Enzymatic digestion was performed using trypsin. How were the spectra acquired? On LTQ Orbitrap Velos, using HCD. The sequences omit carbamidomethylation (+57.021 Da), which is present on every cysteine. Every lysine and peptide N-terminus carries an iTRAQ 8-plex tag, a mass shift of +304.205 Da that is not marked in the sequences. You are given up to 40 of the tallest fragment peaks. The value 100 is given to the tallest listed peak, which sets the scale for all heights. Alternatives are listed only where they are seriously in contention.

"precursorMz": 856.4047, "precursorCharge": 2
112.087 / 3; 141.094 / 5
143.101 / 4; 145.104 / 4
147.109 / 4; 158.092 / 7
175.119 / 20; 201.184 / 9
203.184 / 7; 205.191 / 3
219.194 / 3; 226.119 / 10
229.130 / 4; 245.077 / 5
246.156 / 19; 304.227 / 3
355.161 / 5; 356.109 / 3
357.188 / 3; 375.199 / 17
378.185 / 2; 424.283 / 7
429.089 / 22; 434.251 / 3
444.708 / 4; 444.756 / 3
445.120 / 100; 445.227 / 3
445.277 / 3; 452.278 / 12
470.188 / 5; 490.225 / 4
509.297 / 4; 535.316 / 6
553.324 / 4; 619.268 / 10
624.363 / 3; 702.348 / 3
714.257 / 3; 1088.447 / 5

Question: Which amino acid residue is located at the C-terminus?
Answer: R = arginine.

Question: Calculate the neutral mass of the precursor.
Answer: 1710.795 Da, obtained as 2 × (m/z − 1.00728).

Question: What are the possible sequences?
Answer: FTAPQEDEDEAR
Probability: 99%
Could also be: none in contention

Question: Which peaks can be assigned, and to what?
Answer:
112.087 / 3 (imm R-NH3); 141.094 / 5 (?)
143.101 / 4 (?); 145.104 / 4 (?)
147.109 / 4 (?); 158.092 / 7 (y1-NH3)
175.119 / 20 (y1); 201.184 / 9 (?)
203.184 / 7 (?); 205.191 / 3 (?)
219.194 / 3 (?); 226.119 / 10 (?)
229.130 / 4 (y2-NH3); 245.077 / 5 (?)
246.156 / 19 (y2); 304.227 / 3 (?)
355.161 / 5 (int(PQE)); 356.109 / 3 (?)
357.188 / 3 (y3-H2O); 375.199 / 17 (y3)
378.185 / 2 (?); 424.283 / 7 (a1)
429.089 / 22 (?); 434.251 / 3 (?)
444.708 / 4 (?); 444.756 / 3 (?)
445.120 / 100 (?); 445.227 / 3 (?)
445.277 / 3 (?); 452.278 / 12 (b1)
470.188 / 5 (int(PQED)); 490.225 / 4 (y4)
509.297 / 4 (?); 535.316 / 6 (b2-H2O)
553.324 / 4 (b2); 619.268 / 10 (y5)
624.363 / 3 (b3); 702.348 / 3 (?)
714.257 / 3 (int(PQEDED)); 1088.447 / 5 (y9)

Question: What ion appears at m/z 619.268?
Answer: Ion y5 is the peak at m/z 619.268: the last 5 residues (EDEAR), charge 1+.

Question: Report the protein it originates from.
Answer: Microtubule-associated serine/threonine-protein kinase 1 (Mast1, Q810W7, Rattus norvegicus), residues 809 to 820 (other genes whose proteins hold it: 1).